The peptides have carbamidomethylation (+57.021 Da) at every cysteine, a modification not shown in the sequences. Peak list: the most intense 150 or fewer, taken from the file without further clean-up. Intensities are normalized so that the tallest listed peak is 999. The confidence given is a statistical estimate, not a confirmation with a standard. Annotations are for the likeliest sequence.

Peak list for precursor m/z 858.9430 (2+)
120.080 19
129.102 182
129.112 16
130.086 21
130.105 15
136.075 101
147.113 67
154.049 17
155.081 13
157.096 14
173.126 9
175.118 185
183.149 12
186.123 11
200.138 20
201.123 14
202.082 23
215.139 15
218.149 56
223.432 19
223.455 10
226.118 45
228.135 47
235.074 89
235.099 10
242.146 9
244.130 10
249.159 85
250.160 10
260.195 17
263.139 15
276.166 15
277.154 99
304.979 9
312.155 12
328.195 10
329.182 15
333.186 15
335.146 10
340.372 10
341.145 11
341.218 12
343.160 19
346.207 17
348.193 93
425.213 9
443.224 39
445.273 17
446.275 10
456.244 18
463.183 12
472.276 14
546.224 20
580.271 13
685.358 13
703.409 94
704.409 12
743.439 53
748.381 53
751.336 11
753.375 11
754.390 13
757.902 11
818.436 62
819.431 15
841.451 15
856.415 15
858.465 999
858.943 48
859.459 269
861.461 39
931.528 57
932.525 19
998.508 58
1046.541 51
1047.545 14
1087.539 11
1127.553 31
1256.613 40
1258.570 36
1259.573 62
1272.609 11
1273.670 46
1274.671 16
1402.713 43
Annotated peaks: 147.113 y1 +K, 218.149 y2 +A, 346.207 y3 +Q, 445.273 y4 +V, 748.381 y7 +SSE, 861.461 y8 +L, 998.508 y9 +H, 1127.553 y10 +E, 1256.613 y11 +E, 685.358 y12^2 +L, 277.154 b2 +LY, 348.193 b3 +A, 856.415 b7, 1272.609 b11, 129.102 y1-18, 130.086 y1-17, 200.138 y2-18, 201.123 y2-17, 328.195 y3-18, 329.182 y3-17, 249.159 a2, 858.943 prec^2, 425.213 internal HLSS, 136.075 imm. Y, 130.105 y1-18 M+1, 250.160 a2 M+1, 446.275 y4 M+1
Assignment: LYALEEHLSSEVQAK
Estimated confidence: 99%
PTMs: none; Chemical formula: C76H121N19O26; Mass error: -0.9 ppm; Matched intensity: 29%; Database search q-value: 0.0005; Organism: Mus musculus

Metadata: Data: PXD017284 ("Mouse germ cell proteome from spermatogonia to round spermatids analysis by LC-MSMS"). Species sampled: Mus musculus. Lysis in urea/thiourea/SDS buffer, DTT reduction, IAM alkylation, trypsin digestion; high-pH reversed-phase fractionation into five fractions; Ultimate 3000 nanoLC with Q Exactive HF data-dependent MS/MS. Experimental condition: material: male germ cells; fraction: fraction 1. Protein cleavage by trypsin. The instrument was Q Exactive HF, and the fragmentation method was HCD.